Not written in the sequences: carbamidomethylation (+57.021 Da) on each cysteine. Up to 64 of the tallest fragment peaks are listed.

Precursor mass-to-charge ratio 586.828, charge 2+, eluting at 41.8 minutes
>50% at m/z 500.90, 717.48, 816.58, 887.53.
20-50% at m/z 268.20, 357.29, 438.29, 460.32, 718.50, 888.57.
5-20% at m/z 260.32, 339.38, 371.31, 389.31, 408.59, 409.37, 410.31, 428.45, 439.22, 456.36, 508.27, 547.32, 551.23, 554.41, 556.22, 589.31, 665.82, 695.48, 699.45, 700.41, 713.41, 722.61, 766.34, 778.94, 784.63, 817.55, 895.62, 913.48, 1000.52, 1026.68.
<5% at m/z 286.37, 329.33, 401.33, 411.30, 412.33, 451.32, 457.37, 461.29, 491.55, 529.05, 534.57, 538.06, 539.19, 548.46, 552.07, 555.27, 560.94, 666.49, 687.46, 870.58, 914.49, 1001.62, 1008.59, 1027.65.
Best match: ATLAVQEAELK
Reliability: confident
Also possible: none
Elemental formula: C51H89N13O18; Theoretical neutral mass: 1171.6449 Da; Explained intensity: 81%; Bond coverage: 9 of 10; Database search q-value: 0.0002; Protein's organism: Gallus gallus; Order not shown by the fragments: A1-T2
Interpreted peaks: y2 (260.32); b3-H2O (268.20); a4 (329.33); b4-H2O (339.38); b4 (357.29); y3-H2O (371.31); y3 (389.31); b5-H2O (438.29); b5-H2O isotope (439.22); b5 (456.36); b5 isotope (457.37); y4 (460.32); y4 isotope (461.29); y9++ (500.90); y5 (589.31); b7-H2O (695.48); y6-H2O (699.45); y6-NH3 (700.41); b7 (713.41); y6 (717.48); y6 isotope (718.50); b8 (784.63); y7 (816.58); y7 isotope (817.55); y8-NH3 (870.58); y8 (887.53); y8 isotope (888.57); b9-H2O (895.62); b9 (913.48); b9 isotope (914.49); y9 (1000.52); y9 isotope (1001.62); b10-H2O (1008.59); b10 (1026.68); b10 isotope (1027.65)

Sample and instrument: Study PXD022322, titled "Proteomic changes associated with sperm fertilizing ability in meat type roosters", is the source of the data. The biological material was derived from Gallus gallus. Experimental condition: material: spermatozoa. Peptides were produced with trypsin as the protease. Spectrometer: LTQ Orbitrap Velos. Fragment masses are of low resolution, good to about 0.5 m/z.